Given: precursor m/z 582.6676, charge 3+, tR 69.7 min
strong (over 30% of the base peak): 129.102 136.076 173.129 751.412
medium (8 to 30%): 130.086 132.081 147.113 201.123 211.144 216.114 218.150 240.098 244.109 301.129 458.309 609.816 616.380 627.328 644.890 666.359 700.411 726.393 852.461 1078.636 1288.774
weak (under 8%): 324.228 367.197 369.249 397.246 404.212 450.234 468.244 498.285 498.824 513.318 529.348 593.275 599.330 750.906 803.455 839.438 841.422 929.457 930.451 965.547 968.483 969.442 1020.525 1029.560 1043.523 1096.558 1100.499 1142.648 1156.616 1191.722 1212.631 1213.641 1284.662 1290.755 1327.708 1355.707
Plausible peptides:
- SIEQPILLKEGFMIK	99%
Modified residues: none | Elemental formula: C81H136N18O22S | Mass error: +0.7 ppm | Protein's organism: Mus musculus | Observed mass: 1744.981 Da | Order not shown by the fragments: S1-I2, E3-Q4, K9-I14
Interpreted peaks: 129.102 -> y1-18, 130.086 -> y1-17, 147.113 -> y1, 173.129 -> a2, 201.123 -> b2, 324.228 -> internal-PIL, 468.244 -> internal-IEQP, 644.890 -> y11^2, 700.411 -> y12-17^2, 852.461 -> y7, 965.547 -> y8, 1078.636 -> y9, 1191.722 -> y10, 1288.774 -> y11

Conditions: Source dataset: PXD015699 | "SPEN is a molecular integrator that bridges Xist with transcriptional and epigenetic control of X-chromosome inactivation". Origin (species): Mus musculus. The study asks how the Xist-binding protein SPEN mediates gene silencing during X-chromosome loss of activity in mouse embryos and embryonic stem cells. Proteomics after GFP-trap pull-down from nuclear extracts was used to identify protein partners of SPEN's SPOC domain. Experimental condition: material: nuclear extract; extract: GFP-trap immunoprecipitate. Proteolytic enzyme: trypsin. Measured on Q Exactive HF-X (HCD).